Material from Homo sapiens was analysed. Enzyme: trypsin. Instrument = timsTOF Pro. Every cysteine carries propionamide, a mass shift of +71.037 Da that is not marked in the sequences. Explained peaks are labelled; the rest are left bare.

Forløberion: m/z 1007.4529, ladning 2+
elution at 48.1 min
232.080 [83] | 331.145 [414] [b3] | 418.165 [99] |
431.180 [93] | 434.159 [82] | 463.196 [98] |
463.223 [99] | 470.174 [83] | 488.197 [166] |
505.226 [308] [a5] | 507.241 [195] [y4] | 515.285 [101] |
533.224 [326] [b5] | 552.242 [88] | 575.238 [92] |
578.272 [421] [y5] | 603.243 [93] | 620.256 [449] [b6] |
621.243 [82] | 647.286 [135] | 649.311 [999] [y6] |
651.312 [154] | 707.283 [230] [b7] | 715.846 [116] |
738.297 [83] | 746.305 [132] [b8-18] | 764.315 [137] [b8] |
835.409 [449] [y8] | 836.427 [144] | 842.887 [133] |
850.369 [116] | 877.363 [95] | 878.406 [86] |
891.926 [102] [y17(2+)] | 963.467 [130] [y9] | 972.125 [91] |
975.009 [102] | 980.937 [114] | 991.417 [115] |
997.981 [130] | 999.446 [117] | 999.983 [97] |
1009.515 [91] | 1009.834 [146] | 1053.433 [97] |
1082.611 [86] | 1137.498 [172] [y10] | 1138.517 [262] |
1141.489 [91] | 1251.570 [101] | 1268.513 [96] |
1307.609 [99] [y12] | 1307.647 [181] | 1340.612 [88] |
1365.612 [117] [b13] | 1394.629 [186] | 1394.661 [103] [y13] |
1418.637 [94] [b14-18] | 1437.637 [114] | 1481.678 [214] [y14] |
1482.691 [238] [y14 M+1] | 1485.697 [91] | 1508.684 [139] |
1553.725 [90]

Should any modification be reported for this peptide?
The answer is no.

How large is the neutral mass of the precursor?
Applying (m/z − 1.00728) × 2 yields 2012.891 Da.

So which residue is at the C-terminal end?
Residue: arginine (R).

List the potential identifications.
CGVMASSGLCQSVAASCAR
Estimated probability: 99%